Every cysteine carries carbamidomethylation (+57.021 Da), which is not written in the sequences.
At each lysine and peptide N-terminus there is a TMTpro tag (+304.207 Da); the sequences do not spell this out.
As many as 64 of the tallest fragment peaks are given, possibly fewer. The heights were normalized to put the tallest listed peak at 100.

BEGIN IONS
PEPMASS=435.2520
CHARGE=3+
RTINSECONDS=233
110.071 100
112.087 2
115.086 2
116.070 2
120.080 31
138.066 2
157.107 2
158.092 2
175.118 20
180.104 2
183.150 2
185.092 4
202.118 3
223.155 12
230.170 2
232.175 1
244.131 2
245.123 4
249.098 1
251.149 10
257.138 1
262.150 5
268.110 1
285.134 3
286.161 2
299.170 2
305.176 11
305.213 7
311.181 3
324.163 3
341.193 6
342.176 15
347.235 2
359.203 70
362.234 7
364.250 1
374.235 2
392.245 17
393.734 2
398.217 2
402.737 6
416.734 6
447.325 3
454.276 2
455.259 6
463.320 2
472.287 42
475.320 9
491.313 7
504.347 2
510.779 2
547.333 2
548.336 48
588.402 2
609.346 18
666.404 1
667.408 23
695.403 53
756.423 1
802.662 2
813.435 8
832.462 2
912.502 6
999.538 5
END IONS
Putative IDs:
1. SVGFHLPSR	very strong, 99%
PTMs: only the fixed ones | Molecular formula: C53[13C]7H95N15[15N]2O15 | Calculated mass: 1302.7369 Da | Protein match: Apolipoprotein B-100 (APOB, P04114) | Residues: 1325-1333 | Species: Homo sapiens | Measured neutral mass: 1302.734 Da | Order not shown by the fragments: none
Peak labels:
* 110.071 = H immonium
* 112.087 = R-NH3 immonium
* 120.080 = F immonium
* 157.107 = y1-H2O
* 158.092 = y1-NH3
* 175.118 = y1
* 180.104 = y3(2+)
* 185.092 = int. PS
* 223.155 = int. HL-CO
* 245.123 = y2-NH3
* 251.149 = int. HL
* 257.138 = int. FH-CO
* 262.150 = y2
* 285.134 = int. FH
* 305.176 = y5(2+)
* 305.213 = whole tag
* 341.193 = y3-H2O
* 342.176 = y3-NH3
* 359.203 = y3
* 364.250 = a1
* 392.245 = b1
* 398.217 = y7-H2O(2+)
* 416.734 = b5(2+)
* 454.276 = y4-H2O
* 455.259 = y4-NH3
* 463.320 = a2
* 472.287 = y4
* 491.313 = b2
* 548.336 = b3
* 609.346 = y5
* 667.408 = a4
* 695.403 = b4
* 813.435 = y7
* 832.462 = b5
* 912.502 = y8

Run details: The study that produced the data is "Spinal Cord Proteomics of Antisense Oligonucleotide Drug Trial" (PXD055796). The specimen is from Homo sapiens. Sample details: run type: fraction series; material: spinal cord tissue; extract: high-pH reversed-phase peptide fraction; fraction: 05. Digested with trypsin. Instrument: Orbitrap Astral; fragmentation: HCD.